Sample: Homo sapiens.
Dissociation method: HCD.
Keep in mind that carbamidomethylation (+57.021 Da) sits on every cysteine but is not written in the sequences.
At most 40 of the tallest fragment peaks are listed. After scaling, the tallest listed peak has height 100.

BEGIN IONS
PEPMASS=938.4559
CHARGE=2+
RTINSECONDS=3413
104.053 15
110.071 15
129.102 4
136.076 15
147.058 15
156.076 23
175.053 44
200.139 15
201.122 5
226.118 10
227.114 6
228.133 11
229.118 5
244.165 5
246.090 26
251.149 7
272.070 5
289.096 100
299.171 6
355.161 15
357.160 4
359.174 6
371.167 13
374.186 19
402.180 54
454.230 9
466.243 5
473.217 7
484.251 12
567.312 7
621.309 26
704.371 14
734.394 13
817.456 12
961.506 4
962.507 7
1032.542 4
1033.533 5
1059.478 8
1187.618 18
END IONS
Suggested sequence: (carb)-MNLASEPQEVLHIGSAH
Assignment confidence: 0.99
Modifications: carbamylation on the N-terminus
Formula: C79H126N24O27S
Observed mass: 1874.897 Da
Peak identities: {"104.053": "immonium M", "110.071": "immonium H", "147.058": "a1", "156.076": "y1", "175.053": "b1", "200.139": "internal NL-CO", "201.122": "internal EV-CO", "226.118": "internal PQ", "227.114": "y2", "228.133": "internal NL", "229.118": "internal EV", "251.149": "internal LH", "272.070": "b2-NH3", "289.096": "b2", "299.171": "internal NLA", "355.161": "internal EPQ", "371.167": "y4", "374.186": "a3", "402.180": "b3", "454.230": "internal PQEV", "466.243": "y5-H2O", "473.217": "b4", "484.251": "y5", "567.312": "internal PQEVL", "621.309": "y6", "704.371": "internal PQEVLH", "734.394": "y7", "962.507": "y9", "1187.618": "y11"}